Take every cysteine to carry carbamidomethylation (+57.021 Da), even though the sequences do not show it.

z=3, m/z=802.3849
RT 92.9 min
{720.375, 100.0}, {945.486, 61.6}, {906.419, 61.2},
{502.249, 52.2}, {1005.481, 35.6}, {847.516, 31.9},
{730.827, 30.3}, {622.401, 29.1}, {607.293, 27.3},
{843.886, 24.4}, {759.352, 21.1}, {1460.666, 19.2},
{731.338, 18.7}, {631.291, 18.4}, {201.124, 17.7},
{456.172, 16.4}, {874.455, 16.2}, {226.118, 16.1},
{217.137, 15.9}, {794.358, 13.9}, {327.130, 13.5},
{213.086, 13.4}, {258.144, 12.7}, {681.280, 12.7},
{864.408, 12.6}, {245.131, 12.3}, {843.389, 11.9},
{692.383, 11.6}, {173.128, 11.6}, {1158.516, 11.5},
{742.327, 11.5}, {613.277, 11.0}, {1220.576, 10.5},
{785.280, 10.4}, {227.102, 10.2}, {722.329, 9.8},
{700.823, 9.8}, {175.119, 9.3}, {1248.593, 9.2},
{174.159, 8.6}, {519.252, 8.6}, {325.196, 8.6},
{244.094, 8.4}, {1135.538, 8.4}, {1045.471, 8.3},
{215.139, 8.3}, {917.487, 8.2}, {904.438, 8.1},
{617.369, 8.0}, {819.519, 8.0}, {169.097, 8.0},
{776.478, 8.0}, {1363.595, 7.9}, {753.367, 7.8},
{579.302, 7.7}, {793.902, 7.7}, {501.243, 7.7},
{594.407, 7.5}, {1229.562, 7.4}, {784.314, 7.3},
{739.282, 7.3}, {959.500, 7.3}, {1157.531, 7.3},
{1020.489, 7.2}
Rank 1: RVS(ph)AILPGAPDNEVFQEPEEK
Probability correct: 90%
Runners-up: none in contention
Mods: phosphorylation on S3 | Chemical formula: C102H162N27O38P | Theoretical neutral mass: 2404.1312 Da | Error: +0.7 ppm | Explained intensity: 69% | Bonds covered: 11 of 20 | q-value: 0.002 | From protein: Niban apoptosis regulator 1 (Niban1, G3H9S0) | Neutral mass: 2404.133 Da | Residues whose order the peaks leave open: R1-I5, P7-G8, N12-E13, P18-K21
Peak assignments:
{720.375, 100.0} (b6), {945.486, 61.6} (b9), {906.419, 61.2} (y7),
{502.249, 52.2} (y4), {1005.481, 35.6} (y8), {847.516, 31.9} (b9-98),
{730.827, 30.3} (y12(2+)), {622.401, 29.1} (b6-98), {607.293, 27.3} (b5),
{843.886, 24.4} (?), {759.352, 21.1} (y6), {1460.666, 19.2} (y12),
{731.338, 18.7} (?), {631.291, 18.4} (y5), {201.124, 17.7} (?),
{456.172, 16.4} (internal PDNE), {874.455, 16.2} (b8), {226.118, 16.1} (internal PGA),
{217.137, 15.9} (?), {794.358, 13.9} (?), {327.130, 13.5} (internal PDN),
{213.086, 13.4} (internal PD), {258.144, 12.7} (y2-18), {681.280, 12.7} (?),
{864.408, 12.6} (?), {245.131, 12.3} (?), {843.389, 11.9} (y15(2+)),
{692.383, 11.6} (a6), {173.128, 11.6} (?), {1158.516, 11.5} (?),
{742.327, 11.5} (y6-17), {613.277, 11.0} (y5-18), {1220.576, 10.5} (?),
{785.280, 10.4} (?), {227.102, 10.2} (internal EP), {722.329, 9.8} (y12-17(2+)),
{700.823, 9.8} (b13(2+)), {175.119, 9.3} (?), {1248.593, 9.2} (y10),
{174.159, 8.6} (?), {519.252, 8.6} (?), {325.196, 8.6} (b3-98),
{244.094, 8.4} (internal NE), {1135.538, 8.4} (?), {1045.471, 8.3} (?),
{215.139, 8.3} (?), {917.487, 8.2} (a9), {904.438, 8.1} (?),
{617.369, 8.0} (?), {819.519, 8.0} (?), {169.097, 8.0} (internal AP),
{776.478, 8.0} (b8-98), {1363.595, 7.9} (y11), {753.367, 7.8} (?),
{579.302, 7.7} (a5), {793.902, 7.7} (?), {501.243, 7.7} (?),
{594.407, 7.5} (?), {1229.562, 7.4} (?), {784.314, 7.3} (?),
{739.282, 7.3} (?), {959.500, 7.3} (?), {1157.531, 7.3} (?),
{1020.489, 7.2} (?)

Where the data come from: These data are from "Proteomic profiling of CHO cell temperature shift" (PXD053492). Sample: Cricetulus griseus. The sample: strain: CHO-K1 (monoclonal antibody producing); material: cells; medium: SFM-II; treatment: temperature shift to 31 °C. The peptides result from digestion with trypsin. Mass spectrometer: Orbitrap Eclipse. Fragmentation method: HCD.